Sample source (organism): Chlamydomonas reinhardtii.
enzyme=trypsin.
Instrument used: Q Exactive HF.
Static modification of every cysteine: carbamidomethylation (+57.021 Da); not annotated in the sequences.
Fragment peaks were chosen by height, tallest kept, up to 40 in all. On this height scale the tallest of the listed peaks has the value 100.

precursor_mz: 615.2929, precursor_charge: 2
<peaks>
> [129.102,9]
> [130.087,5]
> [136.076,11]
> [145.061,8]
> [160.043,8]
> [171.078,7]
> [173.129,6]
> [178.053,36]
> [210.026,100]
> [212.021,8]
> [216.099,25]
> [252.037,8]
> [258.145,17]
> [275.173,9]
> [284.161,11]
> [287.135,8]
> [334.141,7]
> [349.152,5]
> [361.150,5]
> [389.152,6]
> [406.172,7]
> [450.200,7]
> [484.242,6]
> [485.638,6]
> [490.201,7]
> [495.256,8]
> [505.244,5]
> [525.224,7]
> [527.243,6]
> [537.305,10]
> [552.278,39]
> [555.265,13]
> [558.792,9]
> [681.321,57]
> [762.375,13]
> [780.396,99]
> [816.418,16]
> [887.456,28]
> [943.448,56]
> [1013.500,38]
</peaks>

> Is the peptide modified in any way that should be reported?
The answer is no.

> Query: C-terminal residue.
Lysine [K].

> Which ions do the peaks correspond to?
275.173 [y2] | 495.256 [y4] | 552.278 [y5] | 681.321 [y6] | 780.396 [y7] | 943.448 [y8] | 145.061 [b2] | 216.099 [b3] | 287.135 [b4] | 450.200 [b5] | 129.102 [y1-H2O] | 130.087 [y1-NH3] | 258.145 [y2-NH3] | 762.375 [y7-H2O] | 349.152 [internal-GYQ] | 406.172 [internal-GGYQ] | 136.076 [immonium Y]

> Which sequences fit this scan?
SGAAYVEGGYQK
Confidence: 99%
Other possibilities: n/a

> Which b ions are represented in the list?
b2, b3, b4 and b5.

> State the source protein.
Uncharacterized protein (CHLRE_09g405500v5, A0A2K3DF70), residues 24 to 35.

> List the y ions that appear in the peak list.
y2, y4, y5, y6, y7 and y8.

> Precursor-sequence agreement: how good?
theoretical_mz=615.2935; error=-1.0 ppm.